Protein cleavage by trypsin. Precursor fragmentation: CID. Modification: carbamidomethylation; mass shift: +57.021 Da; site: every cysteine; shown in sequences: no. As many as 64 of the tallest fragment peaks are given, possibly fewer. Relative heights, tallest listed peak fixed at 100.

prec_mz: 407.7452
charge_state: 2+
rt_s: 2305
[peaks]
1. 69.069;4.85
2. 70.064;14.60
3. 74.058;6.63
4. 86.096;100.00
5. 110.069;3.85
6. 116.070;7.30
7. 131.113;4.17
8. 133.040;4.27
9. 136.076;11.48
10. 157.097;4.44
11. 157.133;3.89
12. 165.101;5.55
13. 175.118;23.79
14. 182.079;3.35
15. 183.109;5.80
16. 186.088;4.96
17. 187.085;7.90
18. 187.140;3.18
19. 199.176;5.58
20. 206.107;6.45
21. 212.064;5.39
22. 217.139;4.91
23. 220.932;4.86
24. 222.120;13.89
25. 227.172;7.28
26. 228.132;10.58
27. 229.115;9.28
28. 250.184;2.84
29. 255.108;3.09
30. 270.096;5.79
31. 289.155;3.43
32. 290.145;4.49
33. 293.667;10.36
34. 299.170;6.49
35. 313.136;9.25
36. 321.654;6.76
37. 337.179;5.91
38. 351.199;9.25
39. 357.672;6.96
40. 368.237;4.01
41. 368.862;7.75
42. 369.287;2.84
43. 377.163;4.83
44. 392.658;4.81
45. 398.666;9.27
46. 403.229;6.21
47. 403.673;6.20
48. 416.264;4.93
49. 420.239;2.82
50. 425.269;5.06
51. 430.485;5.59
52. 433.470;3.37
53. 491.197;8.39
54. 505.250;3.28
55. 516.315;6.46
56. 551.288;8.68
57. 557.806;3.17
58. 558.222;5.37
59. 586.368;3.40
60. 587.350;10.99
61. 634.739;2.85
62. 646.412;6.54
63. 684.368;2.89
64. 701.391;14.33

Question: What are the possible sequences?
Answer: INALLN[+0.9840]R - 99%

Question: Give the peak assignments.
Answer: 86.10 is immonium L/I; 175.12 is y1; 228.13 is b2; 290.15 is y2; 299.17 is b3; 351.20 is y6++; 403.23 is y3; 516.32 is y4; 587.35 is y5; 684.37 is y6-NH3; 701.39 is y6

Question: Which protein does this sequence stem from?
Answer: Phage-shock protein (pspA, I3R7X6), residues 15 to 21.

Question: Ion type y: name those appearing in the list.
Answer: y1, y2, y3, y4, y5 and y6.

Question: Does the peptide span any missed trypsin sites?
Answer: Zero missed sites.

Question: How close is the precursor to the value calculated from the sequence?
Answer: Using the theoretical m/z of 407.7427, one obtains an error of +6.1 ppm.